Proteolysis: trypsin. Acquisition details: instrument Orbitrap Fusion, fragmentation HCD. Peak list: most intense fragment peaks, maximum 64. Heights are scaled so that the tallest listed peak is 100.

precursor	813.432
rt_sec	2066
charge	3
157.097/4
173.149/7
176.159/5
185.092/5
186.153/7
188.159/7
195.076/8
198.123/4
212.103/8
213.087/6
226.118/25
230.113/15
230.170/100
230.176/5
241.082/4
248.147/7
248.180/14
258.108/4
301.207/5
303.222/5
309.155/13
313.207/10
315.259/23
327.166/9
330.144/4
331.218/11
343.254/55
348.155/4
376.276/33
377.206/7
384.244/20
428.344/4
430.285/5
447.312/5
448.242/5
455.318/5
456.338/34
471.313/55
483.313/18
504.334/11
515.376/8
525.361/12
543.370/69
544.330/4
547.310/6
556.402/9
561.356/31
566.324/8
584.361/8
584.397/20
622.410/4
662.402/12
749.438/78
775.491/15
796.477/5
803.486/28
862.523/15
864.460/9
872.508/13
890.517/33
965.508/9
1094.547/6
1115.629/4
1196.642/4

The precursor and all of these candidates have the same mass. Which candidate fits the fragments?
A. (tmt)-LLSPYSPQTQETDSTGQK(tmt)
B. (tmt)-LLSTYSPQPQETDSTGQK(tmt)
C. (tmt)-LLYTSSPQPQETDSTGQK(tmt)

A, i.e. (tmt)-LLSPYSPQTQETDSTGQK(tmt). How many b and y ions does each candidate match? 14 for A, 11 for B and 10 for C.

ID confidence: 0.99
Annotated peaks: 230.170 intact tag, 749.438 y5, 543.370 b3, 343.254 b1, 456.338 b2, 890.517 b6, 376.276 y1, 561.356 y3, 803.486 b5, 226.118 internal PQ, 315.259 a1, 862.523 a6, 230.113 internal QT, 775.491 a5, 309.155 internal PQT-18, 872.508 b6-18, 662.402 y4, 525.361 b3-18, 504.334 y2, 864.460 y6, 965.508 y7, 327.166 internal PQT, 212.103 internal QT-18, 515.376 a3, 1094.547 y8, 185.092 internal SP, 622.410 b4-18, 1115.629 b8, 157.097 internal SP-28, 258.108 internal QE, 544.330 y3-17, 428.344 a2, 198.123 internal PQ-28, 348.155 internal SPY, 330.144 internal SPY-18